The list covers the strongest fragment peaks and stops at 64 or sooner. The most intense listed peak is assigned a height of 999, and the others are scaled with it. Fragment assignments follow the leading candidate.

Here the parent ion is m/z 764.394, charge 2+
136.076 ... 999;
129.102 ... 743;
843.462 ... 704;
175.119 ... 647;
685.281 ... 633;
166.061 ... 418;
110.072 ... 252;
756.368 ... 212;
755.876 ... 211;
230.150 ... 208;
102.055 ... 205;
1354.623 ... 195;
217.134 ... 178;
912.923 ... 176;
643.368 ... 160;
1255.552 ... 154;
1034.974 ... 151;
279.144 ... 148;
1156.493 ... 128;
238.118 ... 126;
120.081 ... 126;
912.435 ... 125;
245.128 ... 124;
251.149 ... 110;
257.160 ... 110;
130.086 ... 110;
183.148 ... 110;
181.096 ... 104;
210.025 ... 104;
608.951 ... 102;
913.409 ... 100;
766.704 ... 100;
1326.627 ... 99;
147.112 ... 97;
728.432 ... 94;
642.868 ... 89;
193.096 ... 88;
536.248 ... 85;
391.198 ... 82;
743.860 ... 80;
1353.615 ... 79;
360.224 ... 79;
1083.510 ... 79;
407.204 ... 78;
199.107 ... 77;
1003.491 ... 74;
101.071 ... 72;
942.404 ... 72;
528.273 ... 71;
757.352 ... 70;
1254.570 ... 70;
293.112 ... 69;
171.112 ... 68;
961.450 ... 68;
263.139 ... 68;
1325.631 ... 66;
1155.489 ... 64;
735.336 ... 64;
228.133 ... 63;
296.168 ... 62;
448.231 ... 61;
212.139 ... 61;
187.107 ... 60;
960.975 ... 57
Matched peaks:
m/z 147.11: y(1) +K
m/z 360.22: y(3) +NV
m/z 166.06: b(1) +[+27.9949]-H
m/z 279.14: b(2) +L
m/z 407.20: b(3) +Q
m/z 536.25: b(4) +E
m/z 942.40: b(7) +YQD
m/z 129.10: y(1)-H2O
m/z 130.09: y(1)-NH3
m/z 251.15: a(2)
m/z 755.88: precursor-NH3^2+
m/z 101.07: immonium Q
m/z 102.06: immonium E
m/z 110.07: immonium H
m/z 136.08: immonium Y
Top candidate: [+27.9949]-HLQEYQDLLNVK 0.75

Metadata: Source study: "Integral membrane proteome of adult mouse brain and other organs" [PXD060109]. This one is from Mus musculus. Conditions of this sample: genotype: wild type; material: forebrain; extract: integral membrane fraction (carbonate-extracted); time: adult. The proteins had been digested by trypsin.